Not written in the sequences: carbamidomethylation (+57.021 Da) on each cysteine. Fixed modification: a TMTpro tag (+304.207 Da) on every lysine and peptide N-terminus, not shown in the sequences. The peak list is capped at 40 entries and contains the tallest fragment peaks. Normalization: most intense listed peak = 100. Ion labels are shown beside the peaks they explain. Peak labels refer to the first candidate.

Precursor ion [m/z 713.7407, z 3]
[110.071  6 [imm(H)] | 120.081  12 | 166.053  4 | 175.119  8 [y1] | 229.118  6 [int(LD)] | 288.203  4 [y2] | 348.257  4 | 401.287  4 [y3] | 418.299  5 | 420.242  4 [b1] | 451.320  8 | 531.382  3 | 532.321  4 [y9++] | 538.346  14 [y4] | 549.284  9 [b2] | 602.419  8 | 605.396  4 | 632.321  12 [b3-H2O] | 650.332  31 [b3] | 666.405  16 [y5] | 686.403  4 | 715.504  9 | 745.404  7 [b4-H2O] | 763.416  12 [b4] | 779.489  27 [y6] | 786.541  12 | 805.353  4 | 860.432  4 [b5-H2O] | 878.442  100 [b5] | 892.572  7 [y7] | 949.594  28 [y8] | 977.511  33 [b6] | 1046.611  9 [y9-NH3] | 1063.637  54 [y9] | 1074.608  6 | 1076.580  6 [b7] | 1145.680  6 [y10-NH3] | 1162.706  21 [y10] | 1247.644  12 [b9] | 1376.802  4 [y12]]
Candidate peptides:
* DETLDVVNGLLQHILR, firm, 99%
PTMs: only the fixed ones
Molecular formula: C88[13C]7H160N24[15N]2O29
Protein: 7-methylguanosine phosphate-specific 5'-nucleotidase (Nt5c3b, Q6AYP7)
Position in protein: 275-290
Order not fixed by the main ion series: none

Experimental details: The sample analysed here came from Rattus norvegicus. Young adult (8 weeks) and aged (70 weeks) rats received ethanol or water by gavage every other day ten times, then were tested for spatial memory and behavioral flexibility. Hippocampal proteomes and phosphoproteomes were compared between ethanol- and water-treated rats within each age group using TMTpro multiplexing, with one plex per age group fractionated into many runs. Digestion: trypsin. Spectra were acquired on Q Exactive HF.